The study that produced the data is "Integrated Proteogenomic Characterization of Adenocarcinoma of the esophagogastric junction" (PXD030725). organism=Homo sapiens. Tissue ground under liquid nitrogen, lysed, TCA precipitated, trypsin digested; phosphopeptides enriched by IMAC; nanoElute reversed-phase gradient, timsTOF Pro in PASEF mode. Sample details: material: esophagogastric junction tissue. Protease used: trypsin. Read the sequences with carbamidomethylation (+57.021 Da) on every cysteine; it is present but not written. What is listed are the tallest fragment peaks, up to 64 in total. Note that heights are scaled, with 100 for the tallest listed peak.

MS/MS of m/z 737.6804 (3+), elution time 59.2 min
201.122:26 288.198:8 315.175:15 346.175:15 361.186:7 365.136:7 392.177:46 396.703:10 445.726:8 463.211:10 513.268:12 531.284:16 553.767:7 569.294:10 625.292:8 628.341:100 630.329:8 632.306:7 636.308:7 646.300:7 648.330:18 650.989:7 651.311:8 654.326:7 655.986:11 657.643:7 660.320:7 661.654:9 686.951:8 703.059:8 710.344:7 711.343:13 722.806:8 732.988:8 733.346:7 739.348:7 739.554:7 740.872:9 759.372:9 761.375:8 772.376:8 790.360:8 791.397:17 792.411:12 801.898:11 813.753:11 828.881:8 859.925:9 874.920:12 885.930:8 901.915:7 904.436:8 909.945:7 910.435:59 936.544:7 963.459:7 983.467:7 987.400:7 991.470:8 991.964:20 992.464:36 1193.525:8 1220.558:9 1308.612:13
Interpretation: unidentified